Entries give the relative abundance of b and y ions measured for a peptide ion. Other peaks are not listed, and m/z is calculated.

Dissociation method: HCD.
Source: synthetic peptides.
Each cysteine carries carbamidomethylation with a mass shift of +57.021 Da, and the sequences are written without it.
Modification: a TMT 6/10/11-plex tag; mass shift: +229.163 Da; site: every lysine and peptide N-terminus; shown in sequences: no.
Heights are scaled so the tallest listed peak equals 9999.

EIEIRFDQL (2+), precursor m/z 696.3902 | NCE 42
132.102:600[y1] 260.160:500[y2] 359.213:4399[b1] 435.766:1999[b5^2] 472.297:2800[b2] 509.300:400[b6^2]
566.814:8700[b7^2] 601.339:9999[b3] 630.843:500[b8^2] 678.357:1400[y5] 714.424:2900[b4] 791.441:3000[y6]
920.484:1200[y7] 1033.568:1500[y8]

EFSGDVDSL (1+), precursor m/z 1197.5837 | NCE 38
219.134:100[y2] 359.213:9999[b1] 506.281:3601[b2] 593.313:1999[b3] 650.335:1000[b4] 765.362:9599[b5]
864.430:700[b6] 979.457:2300[b7] 1066.489:300[b8]

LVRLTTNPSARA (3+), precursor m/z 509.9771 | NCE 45
246.156:1100[y2] 251.143:1500[y5^2] 299.716:2099[b3^2] 317.193:1300[y3] 356.258:1300[b4^2] 404.225:3701[y4]
406.781:1800[b5^2] 457.305:1800[b6^2] 501.278:9999[y5] 514.327:5400[b7^2] 562.853:400[b8^2] 598.424:1100[b3]
606.369:200[b9^2] 615.321:2600[y6] 711.508:800[b4] 716.369:1700[y7] 812.556:300[b5] 817.416:1100[y8]
913.603:400[b6] 930.500:400[y9] 1027.646:800[b7]

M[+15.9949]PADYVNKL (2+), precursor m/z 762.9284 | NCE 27
377.206:9999[b1] 489.360:600[y2] 545.295:400[b3] 574.829:700[y8^2] 603.403:1200[y3] 660.322:3701[b4]
697.381:1999[b8^2] 702.471:700[y4] 823.386:400[b5] 865.534:4699[y5] 922.454:300[b6] 980.561:400[y6]
1148.651:6201[y8]

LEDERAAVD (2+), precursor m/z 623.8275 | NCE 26
233.113:300[y2] 343.254:700[b1] 436.737:900[b5^2] 472.297:300[b2] 507.775:1400[b7^2] 531.289:700[y5]
557.309:5400[b8^2] 587.324:9999[b3] 660.331:9198[y6] 716.366:600[b4] 775.358:400[y7] 904.401:700[y8]

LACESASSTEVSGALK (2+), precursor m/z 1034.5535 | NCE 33
343.254:7499[b1] 376.276:9999[y1] 414.291:3701[b2] 489.360:3899[y2] 560.397:1400[y3] 574.322:1300[b3]
617.418:4199[y4] 703.365:3701[b4] 704.450:6899[y5] 790.397:3899[b5] 803.519:3501[y6] 861.434:3999[b6]
932.561:2500[y7] 948.466:2700[b7] 1120.641:700[y9] 1207.673:4699[y10] 1265.588:4399[b10] 1278.710:1100[y11]
1364.656:3000[b11] 1365.742:3501[y12] 1579.747:2199[b14] 1654.816:1200[y14]

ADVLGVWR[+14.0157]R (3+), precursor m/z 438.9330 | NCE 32
175.119:2500[y1] 266.161:300[y3^2] 301.207:200[b1] 315.695:400[y4^2] 344.206:500[y5^2] 400.748:400[y6^2]
416.234:5000[b2] 450.282:4799[y7^2] 507.796:300[y8^2] 515.303:9999[b3] 531.315:800[y3] 570.840:1000[b8^2]
628.387:800[b4] 630.383:200[y4] 685.408:2300[b5] 687.405:800[y5] 784.477:700[b6] 800.489:200[y6]
970.556:100[b7]